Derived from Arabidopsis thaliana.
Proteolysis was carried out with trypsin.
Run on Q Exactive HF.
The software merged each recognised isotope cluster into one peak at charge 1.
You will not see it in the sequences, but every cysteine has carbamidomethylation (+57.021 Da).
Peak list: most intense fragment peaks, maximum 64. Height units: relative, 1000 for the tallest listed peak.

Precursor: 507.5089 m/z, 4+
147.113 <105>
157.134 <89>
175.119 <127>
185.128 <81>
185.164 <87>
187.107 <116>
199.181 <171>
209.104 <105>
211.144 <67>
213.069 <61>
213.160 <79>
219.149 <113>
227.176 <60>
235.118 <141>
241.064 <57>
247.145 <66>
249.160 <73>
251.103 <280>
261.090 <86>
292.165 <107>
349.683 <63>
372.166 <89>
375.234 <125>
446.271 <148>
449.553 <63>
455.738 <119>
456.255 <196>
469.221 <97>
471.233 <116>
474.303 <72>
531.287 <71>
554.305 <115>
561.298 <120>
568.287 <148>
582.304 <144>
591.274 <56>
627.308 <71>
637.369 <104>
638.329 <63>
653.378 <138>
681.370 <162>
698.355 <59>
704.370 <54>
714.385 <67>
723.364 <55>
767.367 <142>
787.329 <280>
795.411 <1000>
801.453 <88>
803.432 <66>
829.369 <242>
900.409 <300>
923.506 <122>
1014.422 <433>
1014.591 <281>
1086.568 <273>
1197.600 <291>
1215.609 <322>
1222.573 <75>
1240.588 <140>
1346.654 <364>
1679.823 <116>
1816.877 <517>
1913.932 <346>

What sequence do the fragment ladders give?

Since the precursor at m/z 507.5089 has charge 4+, its neutral mass is 2026.006 Da.

y series | from C-terminus | start H2O + H+ (19.018):
y1 175.119: +156.101 = R
y3 375.234: +200.115 = a gap (could be L/I + S, or T + V, in either order)
y4 446.271: +71.037 = A
y5 561.298: +115.027 = D
y6 698.355: +137.057 = H
y7 795.411: +97.056 = P
y8 923.506: +128.095 = K
y9 1086.568: +163.062 = Y
y10 1215.609: +129.041 = E
y11 1346.654: +131.045 = M
y ion 1679.823: +333.169 = an unassigned stretch
y ion 1816.877: +137.054 = H
y ion 1913.932: +97.055 = P
Intact peptide (MH+) less the final y ion: 113.08 = L/I

b series, reading in from the N-terminus, initial value a proton (1.007):
b2 211.144: +210.137 = a gap (could be L/I + P, in either order)
b ion 582.304: +371.160 = an unassigned stretch
b ion 681.370: +99.066 = V

Across the two ladders, b 582.304 to the complement of y 1679.823: 234.11 = a gap (could be A + Y, or F + S, or H + P, in either order)

What the steps support is LPH(234.11 Da)VMEYKPHDA(200.115 Da)R; they leave the rest open. L = Leu or Ile.

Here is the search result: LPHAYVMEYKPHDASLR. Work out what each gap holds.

234.11 Da is AY, whose residues add up to 234.100.
200.115 Da is SL, whose residues add up to 200.116.
Whole peptide: calculated 2026.009 Da, measured 2026.006.

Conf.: 99%
Peaks accounted for:
- 175.119: y1
- 209.104: int HA
- 211.144: b2
- 235.118: int PH
- 261.090: int ME
- 292.165: int YK
- 349.683: y6^2
- 372.166: int HAY
- 375.234: y3
- 446.271: y4
- 449.553: y11^3
- 469.221: int PHAY
- 471.233: b8^2
- 554.305: a5
- 561.298: y5
- 568.287: int PHAYV
- 582.304: b5
- 653.378: a6
- 681.370: b6
- 698.355: y6
- 723.364: y12^2
- 795.411: y7
- 923.506: y8
- 1086.568: y9
- 1197.600: y10-H2O
- 1215.609: y10
- 1346.654: y11
- 1679.823: y14
- 1816.877: y15
- 1913.932: y16